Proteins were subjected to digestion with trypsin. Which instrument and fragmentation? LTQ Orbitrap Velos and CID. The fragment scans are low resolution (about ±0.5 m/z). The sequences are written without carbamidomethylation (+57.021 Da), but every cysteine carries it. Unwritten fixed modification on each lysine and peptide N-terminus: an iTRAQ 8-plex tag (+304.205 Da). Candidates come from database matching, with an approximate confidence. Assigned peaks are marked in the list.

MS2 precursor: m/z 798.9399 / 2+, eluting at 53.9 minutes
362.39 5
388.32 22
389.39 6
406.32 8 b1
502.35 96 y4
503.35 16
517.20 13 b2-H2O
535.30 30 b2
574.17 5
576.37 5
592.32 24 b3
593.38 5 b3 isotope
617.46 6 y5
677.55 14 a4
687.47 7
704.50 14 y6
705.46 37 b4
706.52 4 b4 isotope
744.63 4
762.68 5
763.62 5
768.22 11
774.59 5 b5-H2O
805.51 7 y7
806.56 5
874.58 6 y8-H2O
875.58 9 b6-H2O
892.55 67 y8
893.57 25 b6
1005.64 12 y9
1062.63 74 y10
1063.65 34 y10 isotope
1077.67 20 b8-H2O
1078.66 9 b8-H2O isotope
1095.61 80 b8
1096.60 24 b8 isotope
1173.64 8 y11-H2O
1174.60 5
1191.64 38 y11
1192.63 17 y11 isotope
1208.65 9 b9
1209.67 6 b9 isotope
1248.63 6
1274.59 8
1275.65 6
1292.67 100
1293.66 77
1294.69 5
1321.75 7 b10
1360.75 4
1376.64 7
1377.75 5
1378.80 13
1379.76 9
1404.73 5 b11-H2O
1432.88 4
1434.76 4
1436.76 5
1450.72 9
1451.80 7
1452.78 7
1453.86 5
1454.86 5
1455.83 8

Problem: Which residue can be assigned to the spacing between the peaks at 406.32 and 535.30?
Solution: Difference 128.98, in line with glutamate (E) (residue mass 129.04).

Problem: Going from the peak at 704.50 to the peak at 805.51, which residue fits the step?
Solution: The distance between the peaks is 101.01, which fits the residue mass of threonine (T), 101.05.

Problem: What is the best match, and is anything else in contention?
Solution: TEGISTSDIITR
How sure: 0.99

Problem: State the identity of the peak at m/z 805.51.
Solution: The ion y7 accounts for m/z 805.51: the last 7 residues (TSDIITR), charge 1+.

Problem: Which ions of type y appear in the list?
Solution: y4, y5, y6, y7, y8, y9, y10 and y11.

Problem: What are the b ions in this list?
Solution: b1, b2, b3, b4, b6, b8, b9 and b10.